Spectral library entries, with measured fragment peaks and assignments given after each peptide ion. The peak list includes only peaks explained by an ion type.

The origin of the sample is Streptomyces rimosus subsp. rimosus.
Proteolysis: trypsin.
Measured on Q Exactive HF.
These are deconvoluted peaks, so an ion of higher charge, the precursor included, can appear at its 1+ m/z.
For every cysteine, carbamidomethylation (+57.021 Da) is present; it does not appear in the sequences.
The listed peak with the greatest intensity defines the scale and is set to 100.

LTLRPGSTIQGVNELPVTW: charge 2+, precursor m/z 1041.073
183.149 3 int LP-CO
197.129 22 b2-H2O
201.124 8 int VT
205.097 8 y1
211.143 5 int LP
215.138 4 b2
242.148 4 int IQ
244.093 7 int NE
280.165 4 int PVT-H2O
298.176 32 int PVT
306.145 57 y2
357.178 8 int NEL
400.181 3 int GVNE
484.255 9 y4-H2O
484.324 7 b4
502.267 47 y4
562.824 7 b11++
615.351 4 y5
939.569 8 b9
1067.621 15 b10
1124.630 5 b11
1223.720 13 b12
1337.754 10 b13
1466.800 100 b14
1551.887 31 a15
1579.884 97 b15
1775.997 6 b17
1860.027 5 b18-NH3
Confidence in the match: 99%